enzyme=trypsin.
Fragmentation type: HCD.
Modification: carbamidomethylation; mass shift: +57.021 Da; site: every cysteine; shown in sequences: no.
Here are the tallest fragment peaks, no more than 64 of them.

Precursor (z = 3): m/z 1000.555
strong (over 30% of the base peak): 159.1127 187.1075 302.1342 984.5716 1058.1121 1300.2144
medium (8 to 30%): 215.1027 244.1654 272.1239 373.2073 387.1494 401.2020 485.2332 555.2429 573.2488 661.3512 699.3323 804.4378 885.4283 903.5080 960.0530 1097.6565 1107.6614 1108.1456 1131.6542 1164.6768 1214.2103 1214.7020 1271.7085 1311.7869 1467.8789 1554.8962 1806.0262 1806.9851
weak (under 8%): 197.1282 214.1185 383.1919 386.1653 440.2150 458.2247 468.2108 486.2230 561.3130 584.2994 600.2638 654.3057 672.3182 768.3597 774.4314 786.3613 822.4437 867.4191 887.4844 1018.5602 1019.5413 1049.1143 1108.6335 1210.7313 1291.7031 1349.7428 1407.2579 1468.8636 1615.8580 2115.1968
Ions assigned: 1058.1121 (y21++), 302.1342 (b3+), 984.5716 (y9+), 187.1075 (b2+), 159.1127 (a2+), 1300.2144 (y26++), 1164.6768 (y23++), 1097.6565 (y10+), 1214.7020 (y24++ isotope), 1311.7869 (y12+), 373.2073 (a4+), 244.1654 (y2+), 387.1494 (internal DVGD), 885.4283 (b9+), 960.0530 (y19++), 1214.2103 (y24++), 401.2020 (b4+), 555.2429 (b6-H2O+), 215.1027 (internal VD), 661.3512 (y6+), 903.5080 (y18++), 1806.0262 (y18+), 1467.8789 (y14+), 272.1239 (internal DVG), 1554.8962 (y15+), 1271.7085 (y25++), 573.2488 (b6+), 1049.1143 (y21-H2O++), 440.2150 (b5-H2O+), 458.2247 (b5+), 654.3057 (b7-H2O+), 1349.7428 (y27++), 774.4314 (y7+), 1407.2579 (y28++), 214.1185 (internal VN), 561.3130 (internal PVIGGH), 1291.7031 (y26-NH3++), 1210.7313 (y11+), 867.4191 (b9-H2O+), 386.1653 (internal GDVN), 672.3182 (b7+), 786.3613 (b8+), 2115.1968 (y21+), 768.3597 (b8-H2O+), 197.1282 (internal VP), 383.1919 (b4-H2O+)
Best hit: SVDVGDVNVPVIGGHSGVTILPLLSQTTPK
Chance of being right: 99%
Chemical formula: C133H223N35O43